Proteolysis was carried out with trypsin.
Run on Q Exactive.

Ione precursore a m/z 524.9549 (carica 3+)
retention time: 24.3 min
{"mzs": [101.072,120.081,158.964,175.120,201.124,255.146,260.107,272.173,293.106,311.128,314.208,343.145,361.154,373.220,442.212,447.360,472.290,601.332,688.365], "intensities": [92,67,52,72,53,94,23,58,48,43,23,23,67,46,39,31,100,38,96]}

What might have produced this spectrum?
VC(+57.02)SLLLAQSEVTPR
P(correct): 99%

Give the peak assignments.
- y1 +R, 175.120
- y2 +P, 272.173
- y3 +T, 373.220
- y4 +V, 472.290
- y5 +E, 601.332
- y6 +S, 688.365
- b2 +VC(+57.02), 260.107
- y2-NH3, 255.146
- b4-H2O, 442.212
- SL internal, 201.124
- SLL internal, 314.208
- C(+57.02)SL-H2O internal, 343.145
- C(+57.02)SL internal, 361.154
- imm Q, 101.072

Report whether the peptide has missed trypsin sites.
Missed cleavages: none.

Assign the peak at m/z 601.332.
m/z: 601.332 | Ion: y5 | Description: the last 5 residues (EVTPR), charge 1+

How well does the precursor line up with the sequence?
Referenced to the computed m/z of 524.9520, the error is +5.6 ppm.

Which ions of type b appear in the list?
b2.